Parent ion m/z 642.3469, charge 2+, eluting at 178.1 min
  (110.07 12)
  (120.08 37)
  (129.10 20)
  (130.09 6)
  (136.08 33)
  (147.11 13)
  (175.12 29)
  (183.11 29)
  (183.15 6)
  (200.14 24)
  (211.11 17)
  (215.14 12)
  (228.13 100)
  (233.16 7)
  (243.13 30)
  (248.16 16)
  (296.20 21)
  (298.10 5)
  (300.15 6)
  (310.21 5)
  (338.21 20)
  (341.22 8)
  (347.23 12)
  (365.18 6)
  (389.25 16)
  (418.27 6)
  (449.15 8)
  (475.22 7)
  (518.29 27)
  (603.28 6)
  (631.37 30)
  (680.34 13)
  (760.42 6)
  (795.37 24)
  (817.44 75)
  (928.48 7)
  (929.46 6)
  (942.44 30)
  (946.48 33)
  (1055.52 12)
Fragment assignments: 175.12: y1 +R; 389.25: y3 +TL; 518.29: y4 +E; 631.37: y5 +L; 760.42: y6 +E; 817.44: y7 +G; 946.48: y8 +E; 338.21: b3 +[Gln->pyro-Glu]-QLL; 928.48: y8-H2O; 929.46: y8-NH3; 310.21: a3; 300.15: internal LEG
Best match: [Gln->pyro-Glu]-QLLEGELETLR - firm, 99%
Modifications: cyclisation to pyroglutamate on the N-terminus
Elemental formula: C56H94N14O20
Precursor mass error: +1.8 ppm
Explained intensity: 33%
From protein: Periplakin (PPL, O60437)
Protein positions: 1474-1484
Organism: Homo sapiens
Order not shown by the fragments: Q1-L3, T9-L10
Probable second peptide in the scan: LNIFDMMAVTK, 2+, precursor 641.83. Ions: 147.11: y1; 228.13: b2; 248.16: y2; 341.22: b3; 347.23: y3; 418.27: y4; 680.34: y6; 795.37: y7; 942.44: y8; 1055.52: y9

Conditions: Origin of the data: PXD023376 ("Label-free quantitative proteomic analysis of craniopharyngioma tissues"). Organism of origin: Homo sapiens. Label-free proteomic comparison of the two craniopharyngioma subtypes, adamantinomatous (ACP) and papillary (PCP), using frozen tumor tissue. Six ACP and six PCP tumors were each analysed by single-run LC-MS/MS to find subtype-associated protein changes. Digest: trypsin. Fragmentation: HCD; instrument: Q Exactive Plus.